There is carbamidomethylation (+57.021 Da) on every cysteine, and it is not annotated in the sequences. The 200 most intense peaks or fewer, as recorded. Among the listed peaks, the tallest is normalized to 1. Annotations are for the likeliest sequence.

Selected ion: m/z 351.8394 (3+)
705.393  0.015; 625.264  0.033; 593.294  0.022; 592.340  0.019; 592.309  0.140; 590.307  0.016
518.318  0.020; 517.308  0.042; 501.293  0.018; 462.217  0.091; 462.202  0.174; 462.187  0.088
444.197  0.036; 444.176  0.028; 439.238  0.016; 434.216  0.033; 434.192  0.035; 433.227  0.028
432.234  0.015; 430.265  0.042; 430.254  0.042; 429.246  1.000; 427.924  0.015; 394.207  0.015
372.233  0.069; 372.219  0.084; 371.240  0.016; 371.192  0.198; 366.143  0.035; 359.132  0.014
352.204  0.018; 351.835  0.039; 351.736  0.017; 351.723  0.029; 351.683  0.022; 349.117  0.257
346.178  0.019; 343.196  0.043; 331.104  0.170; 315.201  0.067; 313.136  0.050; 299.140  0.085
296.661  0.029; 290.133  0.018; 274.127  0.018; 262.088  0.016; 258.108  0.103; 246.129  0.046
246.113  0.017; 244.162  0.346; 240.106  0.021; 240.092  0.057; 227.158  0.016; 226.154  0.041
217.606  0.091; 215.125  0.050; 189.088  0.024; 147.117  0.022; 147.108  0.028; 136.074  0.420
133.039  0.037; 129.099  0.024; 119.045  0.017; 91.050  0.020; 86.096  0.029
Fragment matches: 244.162 [y2+]; 315.201 [y3+]; 372.219 [y4+]; 429.246 [y5+]; 215.125 [y5++]; 592.309 [y6+]; 296.661 [y6++]; 705.393 [y7+]; 189.088 [b2+]; 349.117 [b3+]; 462.202 [b4+]; 625.264 [b5+]; 226.154 [y2-H2O+]; 331.104 [b3-H2O+]; 444.197 [b4-H2O+]; 86.096 [L/I immonium]; 136.074 [Y immonium]; 227.158 [y2-H2O+ isotope]
Possible identities:
  STCIYGGAPK 99%
Mods: only the fixed ones
Chemical formula: C45H72N12O15S
Mass error: +0.3 ppm
Matched intensity: 62%
Bonds covered: 7 of 9
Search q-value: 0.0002
Order not shown by the fragments: S1-T2, P9-K10

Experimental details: Biological source: Homo sapiens. Recorded for this sample: material: induced pluripotent stem cells; strain: 32R1-P32. Enzyme used for proteolysis: trypsin. Tandem mass spectra were obtained on TripleTOF 5600.